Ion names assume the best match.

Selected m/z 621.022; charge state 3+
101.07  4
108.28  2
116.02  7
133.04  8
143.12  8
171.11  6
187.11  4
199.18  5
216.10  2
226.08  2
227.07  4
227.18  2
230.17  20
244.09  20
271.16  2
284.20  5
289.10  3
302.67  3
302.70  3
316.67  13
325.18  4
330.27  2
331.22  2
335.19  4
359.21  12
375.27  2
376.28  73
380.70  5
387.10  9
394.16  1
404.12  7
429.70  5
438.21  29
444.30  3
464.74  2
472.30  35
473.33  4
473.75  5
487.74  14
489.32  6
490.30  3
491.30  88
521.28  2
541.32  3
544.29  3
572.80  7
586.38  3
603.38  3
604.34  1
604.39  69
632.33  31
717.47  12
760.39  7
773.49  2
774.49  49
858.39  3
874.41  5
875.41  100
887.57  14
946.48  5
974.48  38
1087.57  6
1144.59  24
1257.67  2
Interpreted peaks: b5 (875.41), y2 (491.30), y1 (376.28), y3 (604.39), y5 (774.49), b6 (974.48), b2 (472.30), b3 (632.33), b8 (1144.59), QD internal (244.09), tag ion (230.17), y6 (887.57), y4 (717.47), b1 (359.21), imm. C(cam) (133.04), LG-CO internal (143.12), C(cam)QD internal (404.12), b4 (760.39), LG internal (171.11), b7 (1087.57), LGL internal (284.20), a6 (946.48), LL-CO internal (199.18), imm. Q (101.07), a2 (444.30), y3^2 (302.70), C(cam)Q internal (289.10), y3-H2O (586.38), b5-NH3 (858.39), LL internal (227.18), b9 (1257.67), QD-CO internal (216.10), a1 (331.22)
Best candidate: (tmt)-EIC(cam)QDVLGLLDK(tmt) (confidence 99%)
Elemental formula: C76[13C]8H143N17[15N]2O25S
Calculated mass: 1860.0432 Da
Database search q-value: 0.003
Neutral mass: 1860.044 Da

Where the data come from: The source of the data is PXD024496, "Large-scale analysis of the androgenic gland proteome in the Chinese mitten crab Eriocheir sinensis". Source species: Eriocheir sinensis. Androgenic glands ground in liquid nitrogen, sonicated in lysis buffer, proteins digested; peptides likely fractionated and analysed by LC-MS/MS on a Q Exactive HF. Sample details: material: androgenic gland. The digest was prepared with trypsin. Instrument: Q Exactive HF (fragmentation by HCD).